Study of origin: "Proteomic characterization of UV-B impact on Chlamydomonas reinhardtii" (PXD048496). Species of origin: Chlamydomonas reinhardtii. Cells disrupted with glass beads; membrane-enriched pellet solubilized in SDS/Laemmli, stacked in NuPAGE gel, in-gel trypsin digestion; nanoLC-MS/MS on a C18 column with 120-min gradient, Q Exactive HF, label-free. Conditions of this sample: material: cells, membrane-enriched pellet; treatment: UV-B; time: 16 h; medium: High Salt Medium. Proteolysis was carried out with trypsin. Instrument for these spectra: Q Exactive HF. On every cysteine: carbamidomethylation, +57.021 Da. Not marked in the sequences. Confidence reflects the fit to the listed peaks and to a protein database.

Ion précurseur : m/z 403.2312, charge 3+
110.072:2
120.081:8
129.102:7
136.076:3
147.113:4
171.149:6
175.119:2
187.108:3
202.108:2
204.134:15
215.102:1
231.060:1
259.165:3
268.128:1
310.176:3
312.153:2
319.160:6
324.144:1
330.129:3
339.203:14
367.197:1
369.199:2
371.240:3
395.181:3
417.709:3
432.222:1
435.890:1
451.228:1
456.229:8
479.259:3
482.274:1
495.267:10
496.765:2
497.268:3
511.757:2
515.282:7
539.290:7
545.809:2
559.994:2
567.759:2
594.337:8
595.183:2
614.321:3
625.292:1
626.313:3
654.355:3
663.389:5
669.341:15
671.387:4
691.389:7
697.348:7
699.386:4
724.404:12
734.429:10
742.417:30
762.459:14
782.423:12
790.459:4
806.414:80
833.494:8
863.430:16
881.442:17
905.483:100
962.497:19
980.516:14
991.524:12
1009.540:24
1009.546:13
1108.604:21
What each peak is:
m/z 147.113: y1 +K
m/z 204.134: y2 +G
m/z 319.160: y3 +D
m/z 515.282: y5 +PV
m/z 671.387: y6 +R
m/z 742.417: y7 +A
m/z 1009.540: y10 +D(-18.01)GL
m/z 1108.604: y11 +V
m/z 790.459: b8
m/z 129.102: y1-H2O
m/z 187.108: y2-NH3
m/z 497.268: y5-H2O
m/z 654.355: y6-NH3
m/z 724.404: y7-H2O
m/z 991.524: y10-H2O
m/z 496.765: y10-NH3 2+
m/z 545.809: y11-H2O 2+
m/z 171.149: a2
m/z 762.459: a8
m/z 268.128: internal D(-18.01)GL
m/z 312.153: internal PVD
m/z 367.197: internal VD(-18.01)GL
Sequences that fit:
  VVD(-18.01)GLARPVDGK (prob. 85%)
Modifications: dehydration on D3
Monoisotopic mass: 1206.6721 Da
Precursor mass error: -0.2 ppm
Backbone bonds with an ion: 9 of 11
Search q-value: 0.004
Taxon: Chlamydomonas reinhardtii
Residues the ladder does not order: D3-L5